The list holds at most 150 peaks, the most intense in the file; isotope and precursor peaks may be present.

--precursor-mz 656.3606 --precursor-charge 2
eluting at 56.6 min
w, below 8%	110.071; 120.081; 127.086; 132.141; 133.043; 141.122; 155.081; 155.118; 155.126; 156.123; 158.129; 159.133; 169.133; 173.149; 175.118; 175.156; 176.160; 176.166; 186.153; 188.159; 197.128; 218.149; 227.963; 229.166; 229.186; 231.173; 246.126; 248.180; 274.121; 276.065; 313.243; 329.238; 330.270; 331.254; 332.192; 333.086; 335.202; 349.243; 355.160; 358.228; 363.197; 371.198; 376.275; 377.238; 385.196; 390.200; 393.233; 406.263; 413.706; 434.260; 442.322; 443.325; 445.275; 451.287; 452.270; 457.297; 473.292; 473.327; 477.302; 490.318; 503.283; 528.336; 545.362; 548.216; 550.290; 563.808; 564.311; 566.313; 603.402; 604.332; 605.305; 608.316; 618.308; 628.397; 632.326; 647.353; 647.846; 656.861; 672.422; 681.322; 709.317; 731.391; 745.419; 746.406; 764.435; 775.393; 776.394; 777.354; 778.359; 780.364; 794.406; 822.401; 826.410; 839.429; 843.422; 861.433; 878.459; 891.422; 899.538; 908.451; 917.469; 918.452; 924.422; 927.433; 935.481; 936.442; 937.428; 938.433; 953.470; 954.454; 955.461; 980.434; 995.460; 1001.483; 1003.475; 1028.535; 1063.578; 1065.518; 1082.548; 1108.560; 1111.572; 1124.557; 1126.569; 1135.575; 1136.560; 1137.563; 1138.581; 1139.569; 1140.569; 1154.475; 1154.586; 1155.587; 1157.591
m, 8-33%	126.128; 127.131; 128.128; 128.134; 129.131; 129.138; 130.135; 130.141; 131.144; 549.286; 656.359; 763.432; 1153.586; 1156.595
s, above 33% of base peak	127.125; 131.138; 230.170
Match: [+229.1629]-FGDC[+57.0215]LNK[+229.1629]
Confidence: 99%
Modified residues: a TMT 6/10/11-plex tag on the N-terminus, carbamidomethylation on C4 and a TMT 6/10/11-plex tag on K7
Formula: C52[13C]8H96N12[15N]2O16S
Monoisotopic mass: 1310.7059 Da
Mass error: +0.6 ppm
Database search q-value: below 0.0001
Source protein: Serine/arginine repetitive matrix protein 1 (Srrm1, Q6AWQ1)
Position in protein: 27-33
Taxon: Drosophila melanogaster
Order taken from the database: none
Fragment assignments: 131.138 (reporter); 230.170 (cleaved tag); 127.125 (reporter); 656.359 (p++); 126.128 (reporter); 128.128 (reporter); 129.131 (reporter); 549.286 (b3); 130.135 (reporter); 129.138 (reporter); 127.131 (reporter); 130.141 (reporter); 128.134 (reporter); 763.432 (y4); 131.144 (reporter); 935.481 (y6); 490.318 (y2); 376.275 (y1); 709.317 (b4); 377.238 (b1); 349.243 (a1); 936.442 (b6); 794.406 (a5); 822.401 (b5); 603.402 (y3); 681.322 (a4); 434.260 (b2); 878.459 (y5); 656.861 (p++ 13C); 908.451 (a6); 473.292 (y2-NH3); 647.846 (p-NH3++); 333.086 (internal GDC[+57.0215]); 133.043 (imm(C(cam))); 647.353 (p-H2O++); 120.081 (imm(F)); 550.290 (b3 13C); 132.141 (reporter 13C); 764.435 (y4 13C); 231.173 (cleaved tag 13C); 746.406 (y4-NH3); 861.433 (y5-NH3); 406.263 (a2); 918.452 (y6-NH3); 917.469 (y6-H2O); 745.419 (y4-H2O)

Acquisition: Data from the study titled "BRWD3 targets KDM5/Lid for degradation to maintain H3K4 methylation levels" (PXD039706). Source species: Drosophila melanogaster. Sample conditions: material: embryos; time: 18-24 h after egg laying; extract: anti-HA immunoprecipitation; mixed conditions: BRWD3-HA IP and Oregon-R control IP, 3 replicates each. Cleavage enzyme: trypsin. MS/MS on Orbitrap Fusion, fragmentation by HCD.